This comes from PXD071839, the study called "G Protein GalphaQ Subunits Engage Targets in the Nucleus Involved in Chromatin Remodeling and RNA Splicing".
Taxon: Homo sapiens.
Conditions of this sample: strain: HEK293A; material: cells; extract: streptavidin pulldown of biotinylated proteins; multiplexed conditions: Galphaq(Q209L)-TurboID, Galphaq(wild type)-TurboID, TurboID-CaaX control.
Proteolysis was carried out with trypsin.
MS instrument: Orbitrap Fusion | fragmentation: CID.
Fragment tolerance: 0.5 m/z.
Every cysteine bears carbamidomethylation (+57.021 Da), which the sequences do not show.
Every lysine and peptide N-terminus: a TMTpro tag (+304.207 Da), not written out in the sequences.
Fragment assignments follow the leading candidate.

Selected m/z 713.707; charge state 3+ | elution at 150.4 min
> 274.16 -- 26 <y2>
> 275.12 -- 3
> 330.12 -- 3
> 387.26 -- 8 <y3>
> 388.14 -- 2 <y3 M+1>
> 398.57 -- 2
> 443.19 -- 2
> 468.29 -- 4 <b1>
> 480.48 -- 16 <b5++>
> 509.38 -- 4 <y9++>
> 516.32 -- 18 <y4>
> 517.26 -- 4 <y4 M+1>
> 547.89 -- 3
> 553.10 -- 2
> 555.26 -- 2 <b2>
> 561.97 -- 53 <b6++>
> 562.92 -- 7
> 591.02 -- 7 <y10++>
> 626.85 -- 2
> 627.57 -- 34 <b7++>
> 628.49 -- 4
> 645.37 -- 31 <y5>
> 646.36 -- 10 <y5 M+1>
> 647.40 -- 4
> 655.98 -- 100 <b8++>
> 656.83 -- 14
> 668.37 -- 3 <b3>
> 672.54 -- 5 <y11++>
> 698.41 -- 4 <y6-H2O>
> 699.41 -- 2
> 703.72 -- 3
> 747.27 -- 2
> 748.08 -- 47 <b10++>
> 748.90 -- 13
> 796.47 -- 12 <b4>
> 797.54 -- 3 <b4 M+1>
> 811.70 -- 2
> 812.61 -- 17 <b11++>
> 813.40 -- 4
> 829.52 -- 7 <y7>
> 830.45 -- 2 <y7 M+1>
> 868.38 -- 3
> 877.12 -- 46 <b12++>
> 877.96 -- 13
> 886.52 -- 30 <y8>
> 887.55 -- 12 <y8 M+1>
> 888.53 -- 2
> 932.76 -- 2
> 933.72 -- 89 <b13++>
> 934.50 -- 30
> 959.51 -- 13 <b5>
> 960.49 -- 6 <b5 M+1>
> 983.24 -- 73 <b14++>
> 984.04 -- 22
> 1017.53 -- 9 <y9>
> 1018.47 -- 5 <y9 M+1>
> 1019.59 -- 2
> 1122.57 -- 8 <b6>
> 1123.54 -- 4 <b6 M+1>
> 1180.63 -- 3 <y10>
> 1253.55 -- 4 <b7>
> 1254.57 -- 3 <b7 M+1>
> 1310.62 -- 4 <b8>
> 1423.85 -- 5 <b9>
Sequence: YSLQYYMGLAEELVR, 99%
Molecular formula: C92[13C]7H152N20[15N]2O28S; Calculated mass: 2138.1043 Da; Intensity explained: 84%; Backbone bonds with an ion: 14 of 14; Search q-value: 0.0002; Source protein: Pyruvate carboxylase, mitochondrial (PC, P11498); Organism: Homo sapiens; Neutral mass: 2138.099 Da